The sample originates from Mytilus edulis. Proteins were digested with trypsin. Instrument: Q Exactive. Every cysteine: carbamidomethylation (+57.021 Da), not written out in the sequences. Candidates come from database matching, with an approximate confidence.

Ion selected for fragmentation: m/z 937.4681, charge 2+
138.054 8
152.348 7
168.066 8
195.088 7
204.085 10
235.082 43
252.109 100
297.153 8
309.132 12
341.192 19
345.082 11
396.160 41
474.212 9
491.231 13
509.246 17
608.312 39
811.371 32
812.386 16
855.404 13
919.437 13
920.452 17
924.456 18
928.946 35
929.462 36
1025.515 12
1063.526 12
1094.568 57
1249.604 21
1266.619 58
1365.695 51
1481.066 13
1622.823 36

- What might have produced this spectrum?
  NHGSLVGDGIINNNQHGK - very high, 99%

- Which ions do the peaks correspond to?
  195.088 [int. HG]; 235.082 [b(2)-NH3+]; 252.109 [b(2)+]; 309.132 [b(3)+]; 341.192 [y(3)+]; 396.160 [b(4)+]; 491.231 [b(5)-H2O+]; 509.246 [b(5)+]; 608.312 [b(6)+]; 811.371 [y(7)+]; 855.404 [b(17)-H2O++]; 924.456 [y(8)+]; 928.946 [precursor-NH3++]; 1094.568 [y(10)+]; 1249.604 [y(12)-NH3+]; 1266.619 [y(12)+]; 1365.695 [y(13)+]; 1622.823 [y(16)+]

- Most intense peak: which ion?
  m/z 252.109 is labelled b(2)+, which refers to the first 2 residues (NH), charge 1+.